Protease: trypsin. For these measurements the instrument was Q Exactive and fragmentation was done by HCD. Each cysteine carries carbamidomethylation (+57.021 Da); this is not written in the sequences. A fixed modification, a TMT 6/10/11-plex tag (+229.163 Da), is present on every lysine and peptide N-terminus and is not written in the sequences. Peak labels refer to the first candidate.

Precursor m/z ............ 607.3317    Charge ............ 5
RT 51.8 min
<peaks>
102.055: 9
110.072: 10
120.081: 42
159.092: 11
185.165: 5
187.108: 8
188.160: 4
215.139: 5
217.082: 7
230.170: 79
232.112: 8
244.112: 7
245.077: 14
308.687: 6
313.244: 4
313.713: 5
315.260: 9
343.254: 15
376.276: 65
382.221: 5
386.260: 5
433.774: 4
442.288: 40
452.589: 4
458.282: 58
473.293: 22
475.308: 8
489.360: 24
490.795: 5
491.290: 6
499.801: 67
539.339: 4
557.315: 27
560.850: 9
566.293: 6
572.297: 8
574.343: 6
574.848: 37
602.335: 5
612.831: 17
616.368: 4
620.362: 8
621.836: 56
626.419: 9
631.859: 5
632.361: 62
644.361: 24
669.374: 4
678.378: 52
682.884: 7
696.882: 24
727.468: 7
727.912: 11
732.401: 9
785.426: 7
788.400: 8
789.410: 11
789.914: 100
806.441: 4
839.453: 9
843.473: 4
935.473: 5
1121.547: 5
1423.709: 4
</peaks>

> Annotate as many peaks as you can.
b9^2+	789.914
whole tag	230.170
y6^2+	499.801
y1	376.276
b6^2+	632.361
b2	458.282
y8^2+	621.836
y9^2+	678.378
imm F	120.081
y5^2+	442.288
b5^2+	574.848
y7^2+	557.315
b7^2+	696.882
y2	489.360
b3	644.361
internal-KD	473.293
y8-18^2+	612.831
b1	343.254
internal-DE	245.077
y10^2+	727.912
imm W	159.092
imm H	110.072
a1	315.260
b10^2+	839.453
y3	626.419
imm E	102.055
b8^2+	732.401
internal-FKD	620.362
y4	727.468
y11^2+	785.426
internal-DE-28	217.082
y6-17^2+	491.290
internal-KDE	602.335
y3^2+	313.713
y6-18^2+	490.795
y9^3+	452.589
y9-18^2+	669.374
a3	616.368
internal-DWFK	806.441
y5-17^2+	433.774

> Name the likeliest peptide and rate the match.
IDWFKDEADVLEDDRTHIK [99%]

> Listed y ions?
y1, y2, y3, y4, y5, y6, y7, y8, y9, y10 and y11.

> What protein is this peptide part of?
Titin (Ttn, A2ASS6), residues 18639 to 18657.

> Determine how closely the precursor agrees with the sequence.
Theoretical m/z 607.3317; mass error -0.1 ppm.

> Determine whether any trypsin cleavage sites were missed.
After K5 and R15; 2 in total.